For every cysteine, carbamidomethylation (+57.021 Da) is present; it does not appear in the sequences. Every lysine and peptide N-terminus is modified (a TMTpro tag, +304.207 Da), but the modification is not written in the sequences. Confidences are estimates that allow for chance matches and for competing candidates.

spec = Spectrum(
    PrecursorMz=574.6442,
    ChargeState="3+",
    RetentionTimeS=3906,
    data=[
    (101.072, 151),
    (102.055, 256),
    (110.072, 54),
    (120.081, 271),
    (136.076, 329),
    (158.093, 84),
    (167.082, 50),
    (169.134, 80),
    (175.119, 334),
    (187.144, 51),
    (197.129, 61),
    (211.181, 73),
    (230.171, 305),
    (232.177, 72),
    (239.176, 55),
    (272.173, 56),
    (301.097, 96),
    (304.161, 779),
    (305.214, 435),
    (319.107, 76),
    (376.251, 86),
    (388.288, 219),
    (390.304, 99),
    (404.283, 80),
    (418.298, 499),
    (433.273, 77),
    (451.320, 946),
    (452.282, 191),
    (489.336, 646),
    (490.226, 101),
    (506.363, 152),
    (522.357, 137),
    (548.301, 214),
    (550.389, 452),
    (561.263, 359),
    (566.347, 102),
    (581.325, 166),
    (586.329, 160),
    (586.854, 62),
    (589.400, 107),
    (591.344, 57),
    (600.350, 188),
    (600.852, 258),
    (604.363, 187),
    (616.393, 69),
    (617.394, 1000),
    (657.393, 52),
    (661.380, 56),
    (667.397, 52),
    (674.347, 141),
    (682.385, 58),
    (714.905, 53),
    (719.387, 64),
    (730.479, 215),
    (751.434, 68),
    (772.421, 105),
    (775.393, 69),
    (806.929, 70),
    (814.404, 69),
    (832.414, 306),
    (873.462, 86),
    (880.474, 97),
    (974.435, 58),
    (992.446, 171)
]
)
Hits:
  LAQICGTIAADER (0.99)
Modified residues: only the fixed ones
Elemental formula: C66[13C]7H125N19[15N]2O24S
Theoretical neutral mass: 1720.9103 Da
Precursor error: +0.3 ppm
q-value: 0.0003
Order not shown by the fragments: A10-D11
Ions assigned: 101.07 is Imm-Q | 102.06 is Imm-E | 158.09 is y1-NH3 | 175.12 is y1 | 301.10 is int(CGT-H2O) | 304.16 is y2 | 305.21 is cleaved tag | 319.11 is int(CGT) | 390.30 is a1 | 418.30 is b1 | 489.34 is b2 | 490.23 is y4 | 561.26 is y5 | 589.40 is a3 | 617.39 is b3 | 674.35 is y6 | 730.48 is b4 | 775.39 is y7 | 814.40 is y8-H2O | 832.41 is y8 | 974.44 is y9-H2O | 992.45 is y9

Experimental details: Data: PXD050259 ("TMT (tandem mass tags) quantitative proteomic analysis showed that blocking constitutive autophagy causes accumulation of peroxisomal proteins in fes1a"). Origin (species): Arabidopsis thaliana. The sample: material: seedlings; medium: MS solid medium. Protein digestion was performed with trypsin. Measured on Q Exactive HF (HCD).